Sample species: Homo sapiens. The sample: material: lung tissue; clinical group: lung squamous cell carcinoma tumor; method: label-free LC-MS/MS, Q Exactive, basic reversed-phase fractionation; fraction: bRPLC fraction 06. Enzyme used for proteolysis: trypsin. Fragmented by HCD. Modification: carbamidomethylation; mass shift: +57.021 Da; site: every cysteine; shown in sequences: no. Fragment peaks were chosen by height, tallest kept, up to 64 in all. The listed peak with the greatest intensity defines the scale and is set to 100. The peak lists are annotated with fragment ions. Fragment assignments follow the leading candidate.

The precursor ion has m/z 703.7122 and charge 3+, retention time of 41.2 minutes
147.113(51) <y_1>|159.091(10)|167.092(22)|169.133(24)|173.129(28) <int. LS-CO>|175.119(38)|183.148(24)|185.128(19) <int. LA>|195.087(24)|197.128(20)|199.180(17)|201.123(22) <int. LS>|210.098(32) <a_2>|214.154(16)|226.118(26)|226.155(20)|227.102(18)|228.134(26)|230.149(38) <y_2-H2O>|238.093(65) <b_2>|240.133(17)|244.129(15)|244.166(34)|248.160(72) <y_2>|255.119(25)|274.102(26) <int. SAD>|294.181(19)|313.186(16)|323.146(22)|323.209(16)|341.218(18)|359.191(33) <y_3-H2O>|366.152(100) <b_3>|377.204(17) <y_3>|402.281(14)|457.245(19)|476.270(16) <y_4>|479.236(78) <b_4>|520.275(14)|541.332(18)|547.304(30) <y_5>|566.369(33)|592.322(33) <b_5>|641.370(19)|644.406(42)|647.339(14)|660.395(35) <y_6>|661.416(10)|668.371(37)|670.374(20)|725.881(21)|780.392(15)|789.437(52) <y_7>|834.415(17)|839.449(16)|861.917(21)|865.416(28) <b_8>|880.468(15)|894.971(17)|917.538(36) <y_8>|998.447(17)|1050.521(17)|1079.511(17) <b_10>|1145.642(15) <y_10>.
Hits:
1. [+43.0058]-GHQLLSADVDIKELAVETK (0.99)
Mods: carbamylation on the N-terminus
Molecular formula: C91H153N25O32
Precursor error: +1.6 ppm
Cleavages seen: 15 of 18
Protein: Vesicle-fusing ATPase (NSF, P46459)
Protein's organism: Homo sapiens
Measured neutral mass: 2108.115 Da